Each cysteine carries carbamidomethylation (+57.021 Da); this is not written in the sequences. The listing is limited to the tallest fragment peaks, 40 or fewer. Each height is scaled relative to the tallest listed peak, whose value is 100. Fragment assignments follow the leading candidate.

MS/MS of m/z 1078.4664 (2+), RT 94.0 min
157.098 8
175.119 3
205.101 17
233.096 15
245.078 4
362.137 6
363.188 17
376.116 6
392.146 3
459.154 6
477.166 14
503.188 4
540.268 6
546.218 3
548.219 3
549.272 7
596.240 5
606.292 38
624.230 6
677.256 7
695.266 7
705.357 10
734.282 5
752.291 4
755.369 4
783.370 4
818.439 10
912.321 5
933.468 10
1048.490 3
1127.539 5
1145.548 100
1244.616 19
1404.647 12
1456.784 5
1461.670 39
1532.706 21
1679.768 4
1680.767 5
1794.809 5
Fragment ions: 363.19 -> y3, 549.27 -> y4, 606.29 -> y5, 705.36 -> y6, 818.44 -> y7, 933.47 -> y8, 1048.49 -> y9, 1145.55 -> y10, 1244.62 -> y11, 1404.65 -> y12, 1461.67 -> y13, 1532.71 -> y14, 1679.77 -> y15, 1794.81 -> y16, 233.10 -> b2, 362.14 -> b3, 477.17 -> b4, 624.23 -> b5, 695.27 -> b6, 752.29 -> b7, 912.32 -> b8, 1127.54 -> y10-H2O, 459.15 -> b4-H2O, 677.26 -> b6-H2O, 734.28 -> b7-H2O, 205.10 -> a2, 596.24 -> a5, 157.10 -> internal-VG, 245.08 -> internal-ED, 376.12 -> internal-MED, 392.15 -> internal-EDF, 540.27 -> internal-PDDLV, 1680.77 -> y15 iso1
Proposed sequence: TMEDFAGCVPDDLVGWSEK 99%
PTMs: only the fixed ones
Molecular formula: C93H138N22O33S2
Precursor mass error: -2.6 ppm
Share of listed intensity explained: 94%
Backbone bonds with an ion: 15 of 18
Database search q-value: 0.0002
Observed mass: 2154.918 Da
Order not shown by the fragments: T1-M2, S17-K19

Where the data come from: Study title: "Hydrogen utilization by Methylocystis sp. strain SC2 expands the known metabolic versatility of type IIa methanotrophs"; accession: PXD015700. Organism: Methylocystis hydrogenophila. Experimental condition: strain: SC2; material: cells. enzyme=trypsin. Recorded on Q Exactive.